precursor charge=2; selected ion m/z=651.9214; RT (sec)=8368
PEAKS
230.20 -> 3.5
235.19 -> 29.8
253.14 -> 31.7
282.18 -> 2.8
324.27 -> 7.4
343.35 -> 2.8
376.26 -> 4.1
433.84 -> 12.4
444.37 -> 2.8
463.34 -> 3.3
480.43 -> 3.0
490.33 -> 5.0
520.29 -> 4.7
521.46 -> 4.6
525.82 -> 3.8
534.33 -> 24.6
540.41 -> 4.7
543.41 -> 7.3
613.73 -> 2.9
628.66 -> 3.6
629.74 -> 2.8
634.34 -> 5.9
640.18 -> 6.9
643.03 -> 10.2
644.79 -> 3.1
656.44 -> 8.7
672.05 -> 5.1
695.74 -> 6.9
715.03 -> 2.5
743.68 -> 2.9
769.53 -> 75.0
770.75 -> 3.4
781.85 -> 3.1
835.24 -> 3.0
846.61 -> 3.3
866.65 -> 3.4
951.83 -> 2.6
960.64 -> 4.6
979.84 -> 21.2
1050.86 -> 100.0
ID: (tmt)-ITVLLPIAPH [99%]
Formula: C60[13C]4H108N13[15N]O14
Matched intensity: 73%
Bonds covered: 8 of 9
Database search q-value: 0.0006
Protein: Uncharacterized protein (PAPYR_3236, A0ABQ8UST7)
Location: 59-68
Protein's organism: Paratrimastix pyriformis
Explained peaks: [(1050.86, "b8"), (769.53, "b5"), (253.14, "y2"), (235.19, "y2-H2O"), (534.33, "y5"), (979.84, "b7"), (643.03, "precursor-H2O^2"), (656.44, "b4"), (543.41, "b3"), (960.64, "y9"), (866.65, "b6"), (444.37, "b2"), (343.35, "b1")]

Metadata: Sample source (organism): Paratrimastix pyriformis. Recorded for this sample: material: cells; tmt channels: differential centrifugation subcellular fractions (LOPIT). Protein cleavage by trypsin. The mass spectrometer used was Orbitrap Fusion, with CID as the fragmentation method. Fragment m/z values are accurate only to about 0.5.